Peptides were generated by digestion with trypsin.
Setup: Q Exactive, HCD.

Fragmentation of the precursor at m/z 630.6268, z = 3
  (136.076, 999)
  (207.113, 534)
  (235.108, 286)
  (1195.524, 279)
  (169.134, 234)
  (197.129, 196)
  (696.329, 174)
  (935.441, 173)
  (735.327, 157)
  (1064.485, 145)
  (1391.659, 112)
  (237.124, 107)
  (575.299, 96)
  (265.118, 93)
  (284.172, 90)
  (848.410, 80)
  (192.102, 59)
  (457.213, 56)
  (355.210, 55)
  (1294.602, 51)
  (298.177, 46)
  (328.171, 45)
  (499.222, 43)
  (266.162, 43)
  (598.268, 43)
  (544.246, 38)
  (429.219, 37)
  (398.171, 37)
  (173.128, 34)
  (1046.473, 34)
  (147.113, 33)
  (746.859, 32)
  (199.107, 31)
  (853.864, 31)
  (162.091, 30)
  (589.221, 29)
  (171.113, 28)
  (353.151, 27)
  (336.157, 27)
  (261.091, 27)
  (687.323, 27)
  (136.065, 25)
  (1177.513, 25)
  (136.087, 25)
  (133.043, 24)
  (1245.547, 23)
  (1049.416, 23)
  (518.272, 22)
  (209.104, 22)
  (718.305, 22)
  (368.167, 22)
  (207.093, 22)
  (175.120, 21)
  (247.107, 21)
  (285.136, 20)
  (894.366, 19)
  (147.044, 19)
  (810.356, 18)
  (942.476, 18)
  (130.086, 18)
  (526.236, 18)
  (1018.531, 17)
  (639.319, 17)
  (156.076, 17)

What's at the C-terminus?
Lysine, K.

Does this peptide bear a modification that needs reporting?
Yes. To be listed: carbamidomethylation on C11.

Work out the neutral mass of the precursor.
The m/z less the proton mass (1.00728), all multiplied by 3, is 1888.859 Da.

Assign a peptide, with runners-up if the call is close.
YAYTPVMESLC[Carbamidomethyl]GYAHK (high)

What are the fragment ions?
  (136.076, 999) imm. Y
  (207.113, 534) a2
  (235.108, 286) b2
  (1195.524, 279) y10
  (169.134, 234) internal PV-CO
  (197.129, 196) internal PV
  (696.329, 174) y12²⁺
  (935.441, 173) y8
  (735.327, 157) y6
  (1064.485, 145) y9
  (1391.659, 112) y12
  (237.124, 107) internal YT-CO
  (575.299, 96) y5
  (265.118, 93) internal YT
  (284.172, 90) y2
  (848.410, 80) y7
  (192.102, 59) ?
  (457.213, 56) internal PVME
  (355.210, 55) y3
  (1294.602, 51) y11
  (298.177, 46) internal TPV
  (328.171, 45) internal PVM
  (499.222, 43) b4
  (266.162, 43) y2-H2O
  (598.268, 43) y10²⁺
  (544.246, 38) internal PVMES
  (429.219, 37) internal TPVM
  (398.171, 37) b3
  (173.128, 34) ?
  (1046.473, 34) y9-H2O
  (147.113, 33) y1
  (746.859, 32) y13²⁺
  (199.107, 31) internal TP
  (853.864, 31) ?
  (162.091, 30) ?
  (589.221, 29) ?
  (171.113, 28) internal TP-CO
  (353.151, 27) ?
  (336.157, 27) internal AYT
  (261.091, 27) internal ME
  (687.323, 27) y12-H2O²⁺
  (136.065, 25) ?
  (1177.513, 25) y10-H2O
  (136.087, 25) ?
  (133.043, 24) imm. C(cam)
  (1245.547, 23) ?
  (1049.416, 23) ?
  (518.272, 22) y4
  (209.104, 22) internal AH
  (718.305, 22) y6-NH3
  (368.167, 22) y6²⁺
  (207.093, 22) ?
  (175.120, 21) ?
  (247.107, 21) internal YT-H2O
  (285.136, 20) ?
  (894.366, 19) ?
  (147.044, 19) ?
  (810.356, 18) ?
  (942.476, 18) ?
  (130.086, 18) y1-NH3
  (526.236, 18) ?
  (1018.531, 17) ?
  (639.319, 17) ?
  (156.076, 17) ?

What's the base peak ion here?
The ion at m/z 136.076 is imm. Y, corresponding to the immonium ion of tyrosine.